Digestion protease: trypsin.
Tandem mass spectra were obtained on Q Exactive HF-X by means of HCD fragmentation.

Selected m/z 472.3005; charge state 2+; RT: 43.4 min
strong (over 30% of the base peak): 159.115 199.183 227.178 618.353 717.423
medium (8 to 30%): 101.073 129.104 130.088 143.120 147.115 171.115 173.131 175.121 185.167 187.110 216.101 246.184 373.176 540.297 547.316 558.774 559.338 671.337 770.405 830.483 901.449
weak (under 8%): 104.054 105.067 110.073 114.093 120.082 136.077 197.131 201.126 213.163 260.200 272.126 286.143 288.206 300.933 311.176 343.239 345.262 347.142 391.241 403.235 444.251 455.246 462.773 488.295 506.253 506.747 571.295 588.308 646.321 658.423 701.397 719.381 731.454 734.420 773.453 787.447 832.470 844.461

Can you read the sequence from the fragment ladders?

Charge 2+ and m/z 472.3005 put the neutral mass of the precursor at 942.586 Da.

y series (read from the C-terminus; start 19.018, water plus a proton):
y1 147.115: +128.097 = K
y2 246.184: +99.069 = V
y(n) 547.316: +301.132 = a stretch that the mass alone does not identify
y(n) 618.353: +71.037 = A
y(n) 717.423: +99.070 = V
Subtracting the last y ion from MH+: 226.17 = tentatively L/I + L/I

Reading, N- to C-terminus: [226.17 Da]VA[301.132 Da]VK (unresolved stretches are given as masses).

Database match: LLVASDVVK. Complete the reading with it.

LL accounts for the 226.17 gap (calc. 226.168).
SDV accounts for the 301.132 gap (calc. 301.127).
Total: 942.575 Da calculated, 942.586 Da from the precursor.

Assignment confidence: 99%
Fragment assignments:
y(1)	147.115
y(2)	246.184
y(5)	547.316
y(6)	618.353
y(7)	717.423
b(2)	227.178
y(1)-H2O	129.104
y(1)-NH3	130.088
a(2)	199.183
VA-CO internal	143.120
VA internal	171.115
LV-CO internal	185.167
LV internal	213.163
VASD internal	373.176